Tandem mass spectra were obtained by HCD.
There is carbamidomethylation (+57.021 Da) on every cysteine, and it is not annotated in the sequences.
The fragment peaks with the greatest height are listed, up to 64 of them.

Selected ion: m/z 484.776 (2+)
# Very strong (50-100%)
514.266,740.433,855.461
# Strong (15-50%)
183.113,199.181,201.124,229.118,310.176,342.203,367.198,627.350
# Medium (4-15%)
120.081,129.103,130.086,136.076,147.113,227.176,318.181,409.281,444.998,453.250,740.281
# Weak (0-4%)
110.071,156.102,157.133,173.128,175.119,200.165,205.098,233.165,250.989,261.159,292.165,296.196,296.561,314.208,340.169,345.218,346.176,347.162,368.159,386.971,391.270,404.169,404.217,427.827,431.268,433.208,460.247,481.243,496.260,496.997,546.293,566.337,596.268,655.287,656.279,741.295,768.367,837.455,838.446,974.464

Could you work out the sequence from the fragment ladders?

The neutral mass is 967.537 Da for the 2+ precursor at m/z 484.776.

y series from the C-terminal end, starting value H2O + H+ (19.018):
y1 147.113: +128.095 = K
y2 310.176: +163.063 = Y
y3 367.198: +57.022 = G
y4 514.266: +147.068 = F
y5 627.350: +113.084 = L/I
y6 740.433: +113.083 = L/I
y7 855.461: +115.028 = D
Whole peptide (MH+) minus the last y ion: 113.08 = L/I

b-ion ladder, read starting at the N-terminus, from a single proton (1.007):
b2 229.118: +228.111 = a gap (could be D + L/I, or E + V, or M + P, in either order)
b3 342.203: +113.085 = L/I

Assigned peptide IDLIFGYK, theoretical mass 967.538 Da. Note that the steps do not separate L from I.

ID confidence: very high
Peak labels: 120.08 imm F, 129.10 y1-H2O+, 130.09 y1-NH3+, 136.08 imm Y, 147.11 y1+, 199.18 internal-LI-CO, 201.12 a2+, 205.10 internal-FG, 227.18 internal-LI, 229.12 b2+, 233.17 internal-IF-CO, 261.16 internal-IF, 292.17 y2-H2O+, 310.18 y2+, 314.21 a3+, 318.18 internal-IFG, 342.20 b3+, 367.20 y3+, 368.16 internal-FGY, 431.27 internal-LIFG, 481.24 internal-IFGY, 514.27 y4+, 627.35 y5+, 740.43 y6+, 837.46 y7-H2O+, 855.46 y7+